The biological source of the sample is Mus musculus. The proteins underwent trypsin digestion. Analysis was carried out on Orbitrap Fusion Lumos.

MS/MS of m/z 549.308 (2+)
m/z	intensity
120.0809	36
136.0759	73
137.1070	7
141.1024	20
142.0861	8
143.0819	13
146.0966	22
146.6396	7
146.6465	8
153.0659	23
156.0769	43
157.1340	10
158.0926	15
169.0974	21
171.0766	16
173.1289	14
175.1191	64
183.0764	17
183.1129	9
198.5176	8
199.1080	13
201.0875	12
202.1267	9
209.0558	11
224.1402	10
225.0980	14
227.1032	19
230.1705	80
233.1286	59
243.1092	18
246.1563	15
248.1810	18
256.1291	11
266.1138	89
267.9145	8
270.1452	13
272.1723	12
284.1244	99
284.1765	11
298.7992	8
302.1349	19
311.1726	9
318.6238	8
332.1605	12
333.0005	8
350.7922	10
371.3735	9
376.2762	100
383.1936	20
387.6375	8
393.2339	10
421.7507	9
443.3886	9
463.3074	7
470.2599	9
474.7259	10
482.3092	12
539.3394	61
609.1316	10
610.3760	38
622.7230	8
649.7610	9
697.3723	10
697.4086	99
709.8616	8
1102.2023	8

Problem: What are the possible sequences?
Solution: (ac)-ASTVSAYK(tmt) 0.99

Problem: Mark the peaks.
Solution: immonium Y at 136.08; b2-H2O+ at 183.08; b2+ at 201.09; cleaved tag at 230.17; b3-H2O+ at 284.12; b3+ at 302.13; y1+ at 376.28; b4-H2O+ at 383.19; y2+ at 539.34; y3+ at 610.38; y4+ at 697.41

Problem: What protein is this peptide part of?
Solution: Stathmin-3 (Stmn3, O70166), residues 2 to 9.

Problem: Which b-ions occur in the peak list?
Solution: b2 and b3.